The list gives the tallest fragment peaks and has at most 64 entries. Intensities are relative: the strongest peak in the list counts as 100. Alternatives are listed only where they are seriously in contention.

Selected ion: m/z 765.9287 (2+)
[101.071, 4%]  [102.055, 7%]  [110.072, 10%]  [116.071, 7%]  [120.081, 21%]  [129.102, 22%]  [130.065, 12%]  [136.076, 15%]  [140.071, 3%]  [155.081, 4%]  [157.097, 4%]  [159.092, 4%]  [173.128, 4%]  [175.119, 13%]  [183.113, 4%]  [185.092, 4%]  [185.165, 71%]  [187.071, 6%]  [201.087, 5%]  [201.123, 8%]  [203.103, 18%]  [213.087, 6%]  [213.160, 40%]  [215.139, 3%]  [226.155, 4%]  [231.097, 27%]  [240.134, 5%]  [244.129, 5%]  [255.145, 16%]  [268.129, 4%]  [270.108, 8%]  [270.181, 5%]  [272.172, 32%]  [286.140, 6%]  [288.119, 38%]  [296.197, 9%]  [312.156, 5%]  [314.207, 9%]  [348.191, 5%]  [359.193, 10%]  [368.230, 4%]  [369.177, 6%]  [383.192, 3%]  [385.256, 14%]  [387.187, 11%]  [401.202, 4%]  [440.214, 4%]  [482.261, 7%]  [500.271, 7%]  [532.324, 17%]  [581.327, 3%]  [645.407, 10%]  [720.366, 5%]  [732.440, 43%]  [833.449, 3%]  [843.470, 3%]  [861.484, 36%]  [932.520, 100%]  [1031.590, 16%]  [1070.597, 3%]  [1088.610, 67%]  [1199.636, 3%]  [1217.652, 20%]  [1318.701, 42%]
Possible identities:
1. LVTEGVAESLFLPR (prob. 0.99)
Elemental formula: C70H115N17O21
Theoretical neutral mass: 1529.8453 Da
Mass error: -1.6 ppm
Explained intensity: 87%
Protein match: HLA class II histocompatibility antigen, DP alpha 1 chain (HLA-DPA1, P20036)
Order not fixed by the main ion series: L1-V2
Fragment matches: 175.12 y1 +R, 272.17 y2 +P, 385.26 y3 +L, 532.32 y4 +F, 645.41 y5 +L, 732.44 y6 +S, 861.48 y7 +E, 932.52 y8 +A, 1031.59 y9 +V, 1088.61 y10 +G, 1217.65 y11 +E, 1318.70 y12 +T, 213.16 b2 +LV, 314.21 b3 +T, 500.27 b5 +EG, 255.15 y2-NH3, 368.23 y3-NH3, 843.47 y7-H2O, 1070.60 y10-H2O, 1199.64 y11-H2O, 296.20 b3-H2O, 482.26 b5-H2O, 581.33 b6-H2O, 185.17 a2, 129.10 GV-CO internal, 157.10 GV internal, 173.13 VT-CO internal, 183.11 VT-H2O internal, 187.07 EG internal, 201.09 AE internal, 201.12 VT internal, 203.10 TE-CO internal, 213.09 TE-H2O internal, 231.10 TE internal, 268.13 EGV-H2O internal, 270.11 TEG-H2O internal, 286.14 EGV internal, 288.12 TEG internal, 348.19 SLF internal, 387.19 VTEG internal, 401.20 AESL internal, 102.06 imm. E, 120.08 imm. F

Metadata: Taxon: Homo sapiens. The sample: strain: EBV-transformed B-lymphoblastoid cell line; material: cells; medium: RPMI with 10% fetal calf serum; extract: HLA-DQ bound peptides, anti-DQ affinity purification and acid elution; method: nano-LC C18, Q Exactive data-dependent acquisition, positive mode. Fragmentation was done with HCD.